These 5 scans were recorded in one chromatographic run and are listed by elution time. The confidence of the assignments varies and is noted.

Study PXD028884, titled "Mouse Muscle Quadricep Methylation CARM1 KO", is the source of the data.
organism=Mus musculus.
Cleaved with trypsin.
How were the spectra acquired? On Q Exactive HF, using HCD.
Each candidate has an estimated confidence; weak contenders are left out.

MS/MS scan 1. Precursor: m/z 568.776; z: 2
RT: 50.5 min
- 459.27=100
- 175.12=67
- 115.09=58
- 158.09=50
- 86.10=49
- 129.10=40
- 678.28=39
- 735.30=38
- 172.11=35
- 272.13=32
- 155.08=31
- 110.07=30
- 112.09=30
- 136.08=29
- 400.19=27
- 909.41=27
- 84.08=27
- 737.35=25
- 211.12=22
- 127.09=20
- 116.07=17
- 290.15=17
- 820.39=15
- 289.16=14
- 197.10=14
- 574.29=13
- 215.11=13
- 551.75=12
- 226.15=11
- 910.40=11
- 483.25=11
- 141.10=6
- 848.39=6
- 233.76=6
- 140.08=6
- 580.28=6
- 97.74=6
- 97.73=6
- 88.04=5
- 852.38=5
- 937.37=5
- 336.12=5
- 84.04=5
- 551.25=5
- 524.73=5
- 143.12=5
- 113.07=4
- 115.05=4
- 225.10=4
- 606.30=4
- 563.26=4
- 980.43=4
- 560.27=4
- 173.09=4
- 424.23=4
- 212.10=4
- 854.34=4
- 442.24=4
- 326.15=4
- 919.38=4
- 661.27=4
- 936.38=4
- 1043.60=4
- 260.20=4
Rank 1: GR[+14.0157]GDYDGIGGR
Certainty: highly likely
Modifications: methylation on R2; Elemental formula: C46H73N17O17; Share of listed intensity explained: 59%; Bond coverage: 8 of 10; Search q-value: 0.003
Ions assigned:
- 459.27=100 y5
- 175.12=67 y1
- 115.09=58 ?
- 158.09=50 y1-NH3
- 86.10=49 L/I immonium
- 129.10=40 ?
- 678.28=39 b6
- 735.30=38 b7
- 172.11=35 ?
- 272.13=32 y3-NH3
- 155.08=31 ?
- 110.07=30 ?
- 112.09=30 R-NH3 immonium
- 136.08=29 Y immonium
- 400.19=27 b4
- 909.41=27 y9
- 84.08=27 ?
- 737.35=25 y7
- 211.12=22 b2-NH3
- 127.09=20 ?
- 116.07=17 ?
- 290.15=17 ?
- 820.39=15 a8
- 289.16=14 y3
- 197.10=14 ?
- 574.29=13 y6
- 215.11=13 y2-NH3
- 551.75=12 ?
- 226.15=11 ?
- 910.40=11 ?
- 483.25=11 ?
- 141.10=6 ?
- 848.39=6 b8
- 233.76=6 ?
- 140.08=6 ?
- 580.28=6 ?
- 97.74=6 ?
- 97.73=6 ?
- 88.04=5 D immonium
- 852.38=5 y8
- 937.37=5 ?
- 336.12=5 int. GDY
- 84.04=5 ?
- 551.25=5 ?
- 524.73=5 ?
- 143.12=5 ?
- 113.07=4 ?
- 115.05=4 int. GG
- 225.10=4 ?
- 606.30=4 ?
- 563.26=4 b5
- 980.43=4 ?
- 560.27=4 parent-NH3 2+
- 173.09=4 ?
- 424.23=4 ?
- 212.10=4 ?
- 854.34=4 ?
- 442.24=4 y5-NH3
- 326.15=4 ?
- 919.38=4 ?
- 661.27=4 b6-NH3
- 936.38=4 ?
- 1043.60=4 ?
- 260.20=4 ?

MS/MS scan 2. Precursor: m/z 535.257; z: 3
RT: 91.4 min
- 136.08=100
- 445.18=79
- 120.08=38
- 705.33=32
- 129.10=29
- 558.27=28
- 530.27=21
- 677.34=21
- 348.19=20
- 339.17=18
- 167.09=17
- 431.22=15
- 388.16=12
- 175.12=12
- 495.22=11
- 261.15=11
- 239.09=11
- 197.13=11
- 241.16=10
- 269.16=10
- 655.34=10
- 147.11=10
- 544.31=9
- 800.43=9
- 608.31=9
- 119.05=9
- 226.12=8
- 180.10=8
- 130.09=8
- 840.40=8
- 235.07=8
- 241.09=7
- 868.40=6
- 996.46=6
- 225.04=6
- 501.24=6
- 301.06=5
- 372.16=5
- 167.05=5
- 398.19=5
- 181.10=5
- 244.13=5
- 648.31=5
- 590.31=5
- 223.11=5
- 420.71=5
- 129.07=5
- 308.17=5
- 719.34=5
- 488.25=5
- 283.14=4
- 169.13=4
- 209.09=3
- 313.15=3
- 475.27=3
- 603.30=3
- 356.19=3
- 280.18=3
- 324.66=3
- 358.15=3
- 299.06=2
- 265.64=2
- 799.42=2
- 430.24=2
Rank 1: SYH[+57.0215]IFYQIM[+15.9949]SNK
Certainty: about even
Not ruled out: [+57.0215]-SYHIFYQIM[+15.9949]SNK, less likely
The peaks do not settle the modification site.
Ions assigned for the leading candidate:
- 136.08=100 Y immonium
- 445.18=79 b3
- 120.08=38 F immonium
- 705.33=32 b5
- 129.10=29 y1-H2O
- 558.27=28 b4
- 530.27=21 a4
- 677.34=21 y10 2+
- 348.19=20 y3
- 339.17=18 ?
- 167.09=17 ?
- 431.22=15 y4-CH4SO
- 388.16=12 ?
- 175.12=12 ?
- 495.22=11 y4
- 261.15=11 y2
- 239.09=11 ?
- 197.13=11 ?
- 241.16=10 ?
- 269.16=10 ?
- 655.34=10 ?
- 147.11=10 y1
- 544.31=9 y5-CH4SO
- 800.43=9 ?
- 608.31=9 y5
- 119.05=9 ?
- 226.12=8 ?
- 180.10=8 ?
- 130.09=8 y1-NH3
- 840.40=8 a6
- 235.07=8 int. M[+15.9949]S
- 241.09=7 ?
- 868.40=6 b6
- 996.46=6 b7
- 225.04=6 ?
- 501.24=6 ?
- 301.06=5 ?
- 372.16=5 ?
- 167.05=5 ?
- 398.19=5 ?
- 181.10=5 ?
- 244.13=5 y2-NH3
- 648.31=5 ?
- 590.31=5 ?
- 223.11=5 a2
- 420.71=5 ?
- 129.07=5 ?
- 308.17=5 ?
- 719.34=5 y6-NH3
- 488.25=5 ?
- 283.14=4 ?
- 169.13=4 ?
- 209.09=3 ?
- 313.15=3 ?
- 475.27=3 ?
- 603.30=3 ?
- 356.19=3 ?
- 280.18=3 ?
- 324.66=3 ?
- 358.15=3 int. YH[+57.0215]
- 299.06=2 ?
- 265.64=2 ?
- 799.42=2 ?
- 430.24=2 ?

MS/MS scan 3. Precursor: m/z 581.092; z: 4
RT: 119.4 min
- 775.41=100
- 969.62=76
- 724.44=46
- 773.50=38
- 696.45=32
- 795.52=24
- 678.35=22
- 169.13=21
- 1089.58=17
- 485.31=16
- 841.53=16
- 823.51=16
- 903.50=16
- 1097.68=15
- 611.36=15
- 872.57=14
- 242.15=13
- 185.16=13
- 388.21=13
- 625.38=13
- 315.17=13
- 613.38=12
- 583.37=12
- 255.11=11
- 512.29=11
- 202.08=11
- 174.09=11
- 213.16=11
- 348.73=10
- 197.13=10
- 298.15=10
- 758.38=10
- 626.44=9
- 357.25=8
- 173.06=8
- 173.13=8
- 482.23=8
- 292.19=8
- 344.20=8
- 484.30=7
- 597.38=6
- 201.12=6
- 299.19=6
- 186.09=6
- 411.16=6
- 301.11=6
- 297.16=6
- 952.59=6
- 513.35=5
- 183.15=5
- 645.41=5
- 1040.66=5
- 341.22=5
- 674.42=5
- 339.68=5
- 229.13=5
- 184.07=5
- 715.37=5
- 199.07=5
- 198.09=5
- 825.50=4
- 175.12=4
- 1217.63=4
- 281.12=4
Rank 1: VGAGR[+14.0157]GVLVTGDGAGAPVFLRPLK
Certainty: more likely than not
Ions assigned:
- 775.41=100 ?
- 969.62=76 y8
- 724.44=46 b8
- 773.50=38 y6
- 696.45=32 a8
- 795.52=24 a9
- 678.35=22 ?
- 169.13=21 ?
- 1089.58=17 ?
- 485.31=16 y8 2+
- 841.53=16 ?
- 823.51=16 b9
- 903.50=16 ?
- 1097.68=15 y10
- 611.36=15 b7
- 872.57=14 y7
- 242.15=13 ?
- 185.16=13 ?
- 388.21=13 ?
- 625.38=13 ?
- 315.17=13 ?
- 613.38=12 int. PVFLR
- 583.37=12 a7
- 255.11=11 ?
- 512.29=11 b6
- 202.08=11 ?
- 174.09=11 ?
- 213.16=11 ?
- 348.73=10 ?
- 197.13=10 ?
- 298.15=10 ?
- 758.38=10 ?
- 626.44=9 ?
- 357.25=8 y3
- 173.06=8 ?
- 173.13=8 ?
- 482.23=8 ?
- 292.19=8 ?
- 344.20=8 int. PVF
- 484.30=7 a6
- 597.38=6 ?
- 201.12=6 ?
- 299.19=6 ?
- 186.09=6 int. GAG
- 411.16=6 ?
- 301.11=6 int. GDGA
- 297.16=6 int. AGAP
- 952.59=6 y8-NH3
- 513.35=5 y4
- 183.15=5 ?
- 645.41=5 ?
- 1040.66=5 y9
- 341.22=5 ?
- 674.42=5 ?
- 339.68=5 ?
- 229.13=5 ?
- 184.07=5 ?
- 715.37=5 ?
- 199.07=5 ?
- 198.09=5 ?
- 825.50=4 ?
- 175.12=4 ?
- 1217.63=4 ?
- 281.12=4 ?

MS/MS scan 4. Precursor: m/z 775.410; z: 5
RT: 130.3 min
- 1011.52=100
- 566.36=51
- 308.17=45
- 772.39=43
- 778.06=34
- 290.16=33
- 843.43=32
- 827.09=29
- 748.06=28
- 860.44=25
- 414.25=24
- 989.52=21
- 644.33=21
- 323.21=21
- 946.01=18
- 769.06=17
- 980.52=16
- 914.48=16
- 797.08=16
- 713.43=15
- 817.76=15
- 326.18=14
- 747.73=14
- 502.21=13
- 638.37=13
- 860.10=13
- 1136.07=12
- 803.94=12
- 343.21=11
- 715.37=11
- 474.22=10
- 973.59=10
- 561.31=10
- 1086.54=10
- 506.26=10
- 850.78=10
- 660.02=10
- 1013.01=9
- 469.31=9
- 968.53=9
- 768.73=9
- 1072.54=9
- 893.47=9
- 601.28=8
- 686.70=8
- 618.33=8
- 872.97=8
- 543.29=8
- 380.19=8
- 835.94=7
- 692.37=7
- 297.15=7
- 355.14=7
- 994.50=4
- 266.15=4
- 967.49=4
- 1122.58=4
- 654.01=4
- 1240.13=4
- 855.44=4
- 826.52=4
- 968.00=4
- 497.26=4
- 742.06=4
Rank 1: HGLPGVGVTTSLRPPHHFSPPC[+57.0215]FVVALPAAGATEAPAR via the M+1 peak
Certainty: almost certain
Modifications: carbamidomethylation on C22; Elemental formula: C175H271N51O47S; Share of listed intensity explained: 62%; Bond coverage: 19 of 37; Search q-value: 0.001
Ions assigned:
- 1011.52=100 y11
- 566.36=51 ?
- 308.17=45 b3
- 772.39=43 y8
- 778.06=34 b22 3+
- 290.16=33 b3-H2O
- 843.43=32 y9
- 827.09=29 b23 3+
- 748.06=28 ?
- 860.44=25 b24 3+ isotope
- 414.25=24 y4
- 989.52=21 b19 2+
- 644.33=21 y6
- 323.21=21 ?
- 946.01=18 b18 2+
- 769.06=17 ?
- 980.52=16 b19-H2O 2+
- 914.48=16 ?
- 797.08=16 ?
- 713.43=15 ?
- 817.76=15 ?
- 326.18=14 y3-NH3
- 747.73=14 ?
- 502.21=13 ?
- 638.37=13 b13 2+
- 860.10=13 b24 3+
- 1136.07=12 ?
- 803.94=12 b16 2+
- 343.21=11 y3
- 715.37=11 y7
- 474.22=10 ?
- 973.59=10 ?
- 561.31=10 b6
- 1086.54=10 ?
- 506.26=10 y11 2+
- 850.78=10 ?
- 660.02=10 b19 3+
- 1013.01=9 ?
- 469.31=9 ?
- 968.53=9 ?
- 768.73=9 ?
- 1072.54=9 ?
- 893.47=9 ?
- 601.28=8 int. PPC[+57.0215]FV
- 686.70=8 ?
- 618.33=8 b7
- 872.97=8 ?
- 543.29=8 y5
- 380.19=8 ?
- 835.94=7 ?
- 692.37=7 b20 3+
- 297.15=7 int. PAAG
- 355.14=7 int. PPC[+57.0215]
- 994.50=4 y11-NH3
- 266.15=4 ?
- 967.49=4 ?
- 1122.58=4 ?
- 654.01=4 ?
- 1240.13=4 b23 2+
- 855.44=4 ?
- 826.52=4 ?
- 968.00=4 ?
- 497.26=4 y11-H2O 2+
- 742.06=4 ?

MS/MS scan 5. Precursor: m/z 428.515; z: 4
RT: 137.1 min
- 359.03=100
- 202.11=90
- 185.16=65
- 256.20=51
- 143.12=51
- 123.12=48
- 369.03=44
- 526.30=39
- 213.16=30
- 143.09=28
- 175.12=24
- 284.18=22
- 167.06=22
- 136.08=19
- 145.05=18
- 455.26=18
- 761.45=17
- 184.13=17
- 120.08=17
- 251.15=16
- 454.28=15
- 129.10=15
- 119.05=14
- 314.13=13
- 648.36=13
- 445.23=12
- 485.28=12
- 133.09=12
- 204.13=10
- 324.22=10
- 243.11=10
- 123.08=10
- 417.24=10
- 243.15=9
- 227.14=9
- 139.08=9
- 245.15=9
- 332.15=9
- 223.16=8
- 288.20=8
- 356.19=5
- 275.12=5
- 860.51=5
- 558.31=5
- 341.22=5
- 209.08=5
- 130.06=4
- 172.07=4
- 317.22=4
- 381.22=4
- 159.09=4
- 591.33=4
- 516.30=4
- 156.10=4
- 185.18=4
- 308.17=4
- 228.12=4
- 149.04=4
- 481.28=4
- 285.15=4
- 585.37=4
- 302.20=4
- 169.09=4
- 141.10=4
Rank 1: [+57.0215]-LLGNAIVIVLGHHLGK
Certainty: more likely than not
Ions assigned:
- 359.03=100 ?
- 202.11=90 ?
- 185.16=65 ?
- 256.20=51 a2
- 143.12=51 a1
- 123.12=48 ?
- 369.03=44 ?
- 526.30=39 b5
- 213.16=30 ?
- 143.09=28 ?
- 175.12=24 ?
- 284.18=22 ?
- 167.06=22 ?
- 136.08=19 ?
- 145.05=18 ?
- 455.26=18 b4
- 761.45=17 y7
- 184.13=17 ?
- 120.08=17 ?
- 251.15=16 ?
- 454.28=15 y4
- 129.10=15 y1-H2O
- 119.05=14 ?
- 314.13=13 ?
- 648.36=13 y6
- 445.23=12 int. LGHH
- 485.28=12 ?
- 133.09=12 ?
- 204.13=10 y2
- 324.22=10 ?
- 243.11=10 int. GNA
- 123.08=10 ?
- 417.24=10 ?
- 243.15=9 ?
- 227.14=9 ?
- 139.08=9 ?
- 245.15=9 ?
- 332.15=9 int. GHH
- 223.16=8 ?
- 288.20=8 ?
- 356.19=5 int. LGNA
- 275.12=5 ?
- 860.51=5 y8
- 558.31=5 ?
- 341.22=5 b3
- 209.08=5 ?
- 130.06=4 ?
- 172.07=4 ?
- 317.22=4 y3
- 381.22=4 y7 2+
- 159.09=4 ?
- 591.33=4 y5
- 516.30=4 ?
- 156.10=4 ?
- 185.18=4 ?
- 308.17=4 int. LGH
- 228.12=4 ?
- 149.04=4 ?
- 481.28=4 ?
- 285.15=4 int. LGN
- 585.37=4 ?
- 302.20=4 ?
- 169.09=4 ?
- 141.10=4 ?